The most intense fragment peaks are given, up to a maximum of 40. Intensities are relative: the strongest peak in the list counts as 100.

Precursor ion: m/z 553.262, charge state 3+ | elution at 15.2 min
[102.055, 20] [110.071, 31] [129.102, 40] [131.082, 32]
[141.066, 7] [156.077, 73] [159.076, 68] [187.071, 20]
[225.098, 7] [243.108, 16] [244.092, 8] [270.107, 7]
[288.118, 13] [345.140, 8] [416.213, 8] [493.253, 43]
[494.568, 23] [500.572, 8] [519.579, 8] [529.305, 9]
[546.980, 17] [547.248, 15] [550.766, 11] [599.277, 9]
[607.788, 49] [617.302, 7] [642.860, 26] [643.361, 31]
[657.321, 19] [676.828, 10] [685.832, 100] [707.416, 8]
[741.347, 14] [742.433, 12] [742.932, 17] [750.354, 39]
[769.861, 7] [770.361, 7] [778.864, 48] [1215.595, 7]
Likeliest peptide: TGEGVNDVRKGAC[+57.0215]ASH
Estimated confidence: secure, 99%
Runners-up: -
Modified residues: carbamidomethylation on C13
Chemical formula: C65H108N24O25S
Calculated mass: 1656.7638 Da
Intensity explained: 76%
Taxon: Homo sapiens
Precursor neutral mass: 1656.764 Da
Peptide ends: one end was not made by the enzyme
Ion assignments: 156.077 y1; 243.108 y2; 493.253 y9++; 550.766 y10++; 607.788 y11++; 657.321 y12++; 685.832 y13++; 750.354 y14++; 500.572 y14+++; 778.864 y15++; 519.579 y15+++; 159.076 b2; 288.118 b3; 345.140 b4; 225.098 y2-H2O; 599.277 y11-NH3++; 676.828 y13-H2O++; 741.347 y14-H2O++; 769.861 y15-H2O++; 141.066 b2-H2O; 270.107 b3-H2O; 131.082 a2; 187.071 int(GE); 244.092 int(GEG); 102.055 E immonium; 110.071 H immonium; 770.361 y15-H2O++ isotope

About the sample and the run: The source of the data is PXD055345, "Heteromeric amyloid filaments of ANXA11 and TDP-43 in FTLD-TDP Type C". The sample is from Homo sapiens. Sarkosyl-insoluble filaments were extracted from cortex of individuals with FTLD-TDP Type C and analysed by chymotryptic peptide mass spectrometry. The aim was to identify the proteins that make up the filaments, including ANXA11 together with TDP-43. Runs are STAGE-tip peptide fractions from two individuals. Sample conditions: material: prefrontal cortex, sarkosyl-insoluble filament extract; clinical group: FTLD-TDP type C; extract: sarkosyl-insoluble, chymotrypsin digest; fraction: 1. Digestion enzyme: chymotrypsin. Which instrument and fragmentation? Q Exactive Plus and HCD.